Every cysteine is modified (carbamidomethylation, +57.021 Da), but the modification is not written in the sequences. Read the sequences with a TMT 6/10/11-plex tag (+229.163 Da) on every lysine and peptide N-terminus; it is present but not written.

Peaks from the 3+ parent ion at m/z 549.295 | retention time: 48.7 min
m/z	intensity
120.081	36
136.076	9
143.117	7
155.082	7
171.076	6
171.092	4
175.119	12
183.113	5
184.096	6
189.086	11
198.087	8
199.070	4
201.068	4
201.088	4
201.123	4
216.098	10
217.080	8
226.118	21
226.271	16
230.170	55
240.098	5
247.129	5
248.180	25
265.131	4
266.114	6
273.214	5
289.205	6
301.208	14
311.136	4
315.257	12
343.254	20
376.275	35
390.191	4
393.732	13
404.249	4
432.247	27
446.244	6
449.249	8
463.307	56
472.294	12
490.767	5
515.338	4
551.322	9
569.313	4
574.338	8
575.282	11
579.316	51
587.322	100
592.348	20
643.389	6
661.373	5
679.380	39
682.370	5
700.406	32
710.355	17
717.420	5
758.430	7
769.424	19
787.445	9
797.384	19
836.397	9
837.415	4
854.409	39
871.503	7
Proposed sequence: AMFMSGLSESK, 99%
Calculated monoisotopic mass: 1644.8621 Da; Share of listed intensity explained: 51%; Bonds covered: 10 of 10; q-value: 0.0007; Protein's organism: Homo sapiens; Order taken from the database: none
Annotated peaks: imm. F 120.081, int(LS-H2O) 183.113, int(SE-CO) 189.086, int(SE-H2O) 199.070, int(LS) 201.123, int(SE) 217.080, intact tag 230.170, a1 273.214, b1 301.208, y1 376.275, a2 404.249, b2 432.247, y2 463.307, a3 551.322, y3-H2O 574.338, b3 579.316, y3 592.348, y4-H2O 661.373, y4 679.380, b4 710.355, b5 797.384, b6-H2O 836.397, b6 854.409

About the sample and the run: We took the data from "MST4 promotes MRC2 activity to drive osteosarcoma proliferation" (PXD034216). Sample origin: Homo sapiens. Sample details: strain: SaOS-2; material: osteosarcoma cells; tmt mix: MST4 overexpression and empty vector control, three replicates each. enzyme=trypsin. Fragmentation by HCD; spectra measured on Orbitrap Fusion.